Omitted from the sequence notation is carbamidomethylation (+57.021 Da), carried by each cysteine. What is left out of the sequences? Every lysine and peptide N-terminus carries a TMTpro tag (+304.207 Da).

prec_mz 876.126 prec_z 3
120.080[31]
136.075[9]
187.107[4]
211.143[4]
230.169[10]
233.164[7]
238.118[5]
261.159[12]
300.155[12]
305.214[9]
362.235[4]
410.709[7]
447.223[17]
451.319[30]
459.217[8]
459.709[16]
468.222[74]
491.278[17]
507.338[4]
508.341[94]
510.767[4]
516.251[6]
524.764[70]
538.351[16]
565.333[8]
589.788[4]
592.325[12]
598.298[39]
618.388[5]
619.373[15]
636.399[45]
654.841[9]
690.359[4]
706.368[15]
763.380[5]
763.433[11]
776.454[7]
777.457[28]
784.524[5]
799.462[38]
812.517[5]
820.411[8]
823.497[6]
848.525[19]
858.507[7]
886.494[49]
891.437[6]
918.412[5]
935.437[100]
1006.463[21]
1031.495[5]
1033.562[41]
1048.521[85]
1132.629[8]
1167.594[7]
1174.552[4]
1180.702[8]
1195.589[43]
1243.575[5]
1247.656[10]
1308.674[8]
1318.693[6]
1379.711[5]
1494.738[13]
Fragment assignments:
- 451.319: y1
- 508.341: y2
- 636.399: y3
- 799.462: y4
- 886.494: y5
- 1033.562: y6
- 1132.629: y7
- 1247.656: y8
- 1318.693: y9
- 362.235: b1
- 491.278: b2
- 592.325: b3
- 706.368: b4
- 820.411: b5
- 935.437: b6
- 1048.521: b7
- 1195.589: b8
- 1308.674: b9
- 1379.711: b10
- 1494.738: b11
- 618.388: y3-H2O
- 619.373: y3-NH3
- 918.412: b6-NH3
- 1031.495: b7-NH3
- 1167.594: a8
- 233.164: internal-LF-CO
- 261.159: internal-LF
- 300.155: internal-LAD
- 447.223: internal-FLAD
- 120.080: immonium F
- 136.075: immonium Y
- 305.214: intact tag
Peptide matches:
- GETNNDLFLADVFSYQGK [0.99]
Modifications: only the fixed ones; Molecular formula: C106[13C]14H182N24[15N]4O37; Theoretical neutral mass: 2625.3572 Da; Intensity explained: 64%; Backbone bonds with an ion: 17 of 17; Protein: Intraflagellar transport protein 122 homolog (IFT122, Q9HBG6); Taxon: Homo sapiens; Precursor neutral mass: 2625.356 Da; Order not shown by the fragments: none

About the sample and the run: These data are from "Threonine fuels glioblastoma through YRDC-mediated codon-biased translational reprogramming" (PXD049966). Sample organism: Homo sapiens. Recorded for this sample: strain: GSC456; material: glioblastoma stem cells; health: glioblastoma; fraction: 04. Proteolysis was carried out with trypsin. Instrument: Orbitrap Fusion Lumos, HCD.